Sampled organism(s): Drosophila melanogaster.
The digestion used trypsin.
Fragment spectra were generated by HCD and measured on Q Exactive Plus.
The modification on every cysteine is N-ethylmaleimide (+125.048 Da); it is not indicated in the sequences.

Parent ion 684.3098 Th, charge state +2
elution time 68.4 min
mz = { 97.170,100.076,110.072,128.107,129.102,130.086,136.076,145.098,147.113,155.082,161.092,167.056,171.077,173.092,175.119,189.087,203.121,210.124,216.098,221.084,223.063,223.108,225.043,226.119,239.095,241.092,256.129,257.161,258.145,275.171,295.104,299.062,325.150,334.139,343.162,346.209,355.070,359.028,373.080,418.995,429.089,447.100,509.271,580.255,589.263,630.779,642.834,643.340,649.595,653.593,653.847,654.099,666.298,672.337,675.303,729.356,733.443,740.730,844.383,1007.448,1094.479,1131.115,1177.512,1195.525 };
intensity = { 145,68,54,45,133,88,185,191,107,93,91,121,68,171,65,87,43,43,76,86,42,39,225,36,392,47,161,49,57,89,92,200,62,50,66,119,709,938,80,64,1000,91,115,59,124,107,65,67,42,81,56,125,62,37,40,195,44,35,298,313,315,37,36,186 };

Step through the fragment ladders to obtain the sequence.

Neutral mass 1366.605 Da (precursor m/z 684.3098, 2+).

y ladder from the C-terminus, baseline water + proton = 19.018:
y1 147.113: +128.095 = K
y2 275.171: +128.058 = Q
y3 346.209: +71.038 = A
y4 509.271: +163.062 = Y
y5 672.337: +163.066 = Y
y6 729.356: +57.019 = G
y7 844.383: +115.027 = D
y8 1007.448: +163.065 = Y
y9 1094.479: +87.031 = S
y10 1195.525: +101.046 = T
What remains between the final y ion and the whole peptide (MH+)? 172.09 = maybe A + T; order not shown

Putting the steps together: {172.09}TSYDGYYAQK. This is not a full sequence.

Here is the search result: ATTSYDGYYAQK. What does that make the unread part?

172.09 Da is AT, whose residues add up to 172.085.
Total: 1366.604 Da calculated, 1366.605 Da from the precursor.

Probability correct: 99%
Fragment ions:
ion	m/z
y1-H2O	129.102
y1-NH3	130.086
immonium Y	136.076
a2	145.098
y1	147.113
b2-H2O	155.082
b2	173.092
b3-H2O	256.129
y2-H2O	257.161
y2-NH3	258.145
y2	275.171
b4-H2O	343.162
y3	346.209
y4	509.271
y10-H2O++	589.263
y5	672.337
parent-H2O++	675.303
y6	729.356
y7	844.383
y8	1007.448
y9	1094.479
y10-H2O	1177.512
y10	1195.525